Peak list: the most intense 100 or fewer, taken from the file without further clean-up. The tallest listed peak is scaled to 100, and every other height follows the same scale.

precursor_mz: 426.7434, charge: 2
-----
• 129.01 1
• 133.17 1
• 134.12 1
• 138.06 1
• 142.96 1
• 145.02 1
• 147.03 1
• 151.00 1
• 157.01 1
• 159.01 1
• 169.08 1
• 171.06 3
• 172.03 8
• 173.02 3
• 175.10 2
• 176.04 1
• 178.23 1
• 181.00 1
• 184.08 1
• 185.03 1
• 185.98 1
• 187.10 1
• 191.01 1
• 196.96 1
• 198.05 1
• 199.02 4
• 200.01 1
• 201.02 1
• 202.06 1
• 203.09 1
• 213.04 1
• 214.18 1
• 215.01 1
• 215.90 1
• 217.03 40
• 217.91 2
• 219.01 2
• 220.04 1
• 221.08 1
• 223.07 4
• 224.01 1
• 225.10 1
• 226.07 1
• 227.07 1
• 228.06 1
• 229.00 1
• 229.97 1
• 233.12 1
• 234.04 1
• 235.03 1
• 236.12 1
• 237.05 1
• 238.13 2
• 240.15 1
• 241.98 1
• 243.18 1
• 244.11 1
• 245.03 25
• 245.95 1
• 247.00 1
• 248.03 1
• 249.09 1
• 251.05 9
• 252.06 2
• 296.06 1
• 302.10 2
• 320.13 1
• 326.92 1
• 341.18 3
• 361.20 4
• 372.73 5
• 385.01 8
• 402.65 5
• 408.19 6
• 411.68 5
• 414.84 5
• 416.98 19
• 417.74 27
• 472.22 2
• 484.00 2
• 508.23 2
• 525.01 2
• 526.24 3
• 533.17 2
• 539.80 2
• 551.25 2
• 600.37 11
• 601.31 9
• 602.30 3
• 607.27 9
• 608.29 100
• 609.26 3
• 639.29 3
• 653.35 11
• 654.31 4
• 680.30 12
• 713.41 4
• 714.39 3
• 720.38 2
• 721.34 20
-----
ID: MLGEALSK[Label:2H(4)]
How sure: fairly confident, 90%
Molecular formula: C36H61[2H]4N9O12S; Calculated mass: 851.4724 Da; Precursor mass error: -0.2 ppm; Explained intensity: 50%; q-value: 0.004; Protein: Prohibitin-2 (PHB2, Q99623)
Fragment annotation:
217.03	a(2)
245.03	b(2)
361.20	y(7)^2+
417.74	precursor-18^2+
533.17	y(5)-18
608.29	y(6)
609.26	y(6) isotope
721.34	y(7)

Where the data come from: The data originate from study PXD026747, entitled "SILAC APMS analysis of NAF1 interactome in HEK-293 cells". Derived from Homo sapiens. Affinity purification of GFP-tagged H/ACA RNP proteins (NAF1, NHP2, GAR1) from inducible HEK293 cells with SILAC labelling against control cells without the tagged protein. The aim is to map the interactome and the assembly intermediates of box H/ACA RNPs. Sample details: strain: Flp-In T-REx 293; material: cells; time: 3 h induction. Proteins were proteolysed with trypsin. The spectra were recorded on LTQ Orbitrap Elite. Fragment tolerance: 0.5 m/z.